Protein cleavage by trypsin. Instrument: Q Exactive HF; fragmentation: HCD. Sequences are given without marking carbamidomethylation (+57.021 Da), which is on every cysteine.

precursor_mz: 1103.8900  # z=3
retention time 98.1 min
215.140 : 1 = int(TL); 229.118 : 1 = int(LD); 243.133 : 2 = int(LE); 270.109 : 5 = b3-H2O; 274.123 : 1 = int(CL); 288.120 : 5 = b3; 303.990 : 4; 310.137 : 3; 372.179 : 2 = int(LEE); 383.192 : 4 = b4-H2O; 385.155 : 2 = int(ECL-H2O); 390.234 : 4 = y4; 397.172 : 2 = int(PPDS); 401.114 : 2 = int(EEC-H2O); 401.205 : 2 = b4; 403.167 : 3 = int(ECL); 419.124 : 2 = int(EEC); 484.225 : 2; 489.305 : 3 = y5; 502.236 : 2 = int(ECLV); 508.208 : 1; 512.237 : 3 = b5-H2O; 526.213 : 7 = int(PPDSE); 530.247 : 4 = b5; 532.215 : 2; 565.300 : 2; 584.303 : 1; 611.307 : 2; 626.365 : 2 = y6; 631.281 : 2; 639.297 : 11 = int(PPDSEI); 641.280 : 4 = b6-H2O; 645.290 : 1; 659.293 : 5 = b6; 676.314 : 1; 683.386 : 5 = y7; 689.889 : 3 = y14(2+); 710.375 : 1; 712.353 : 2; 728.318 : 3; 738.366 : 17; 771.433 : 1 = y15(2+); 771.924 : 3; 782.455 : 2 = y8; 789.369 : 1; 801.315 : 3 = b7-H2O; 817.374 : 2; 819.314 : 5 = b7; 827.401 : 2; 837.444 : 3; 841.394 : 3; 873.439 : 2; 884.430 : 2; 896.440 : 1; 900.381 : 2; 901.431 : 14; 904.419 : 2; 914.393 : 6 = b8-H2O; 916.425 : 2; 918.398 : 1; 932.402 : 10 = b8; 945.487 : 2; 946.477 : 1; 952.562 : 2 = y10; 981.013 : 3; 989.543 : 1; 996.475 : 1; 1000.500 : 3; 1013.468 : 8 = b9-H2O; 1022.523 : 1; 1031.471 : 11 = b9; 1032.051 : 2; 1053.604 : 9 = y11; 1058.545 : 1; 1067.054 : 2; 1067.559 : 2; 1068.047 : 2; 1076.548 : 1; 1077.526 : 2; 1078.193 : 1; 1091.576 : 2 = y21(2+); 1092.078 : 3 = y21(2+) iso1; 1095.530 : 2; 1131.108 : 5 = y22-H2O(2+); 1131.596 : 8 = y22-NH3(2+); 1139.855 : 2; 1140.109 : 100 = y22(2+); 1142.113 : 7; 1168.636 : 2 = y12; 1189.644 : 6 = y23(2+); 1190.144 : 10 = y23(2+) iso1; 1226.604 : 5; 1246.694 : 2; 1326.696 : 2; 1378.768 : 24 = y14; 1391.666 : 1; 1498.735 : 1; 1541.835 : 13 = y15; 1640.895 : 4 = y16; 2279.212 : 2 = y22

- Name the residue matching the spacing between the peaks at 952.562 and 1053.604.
  Here the gap is 101.042, a match for threonine (T) with its residue mass of 101.048.

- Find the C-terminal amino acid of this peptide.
  K, lysine.

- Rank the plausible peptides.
  #1 DATLEECLVPPDSEIVYPLDTGIVGHVATAK (0.99)

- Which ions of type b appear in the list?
  b3, b4, b5, b6, b7, b8 and b9.

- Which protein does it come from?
  Phosphodiesterase (pde6a, Q800E7), residues 119 to 149.

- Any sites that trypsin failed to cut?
  The peptide contains none.

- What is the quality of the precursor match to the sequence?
  Expected m/z 1103.8902; deviation -0.1 ppm.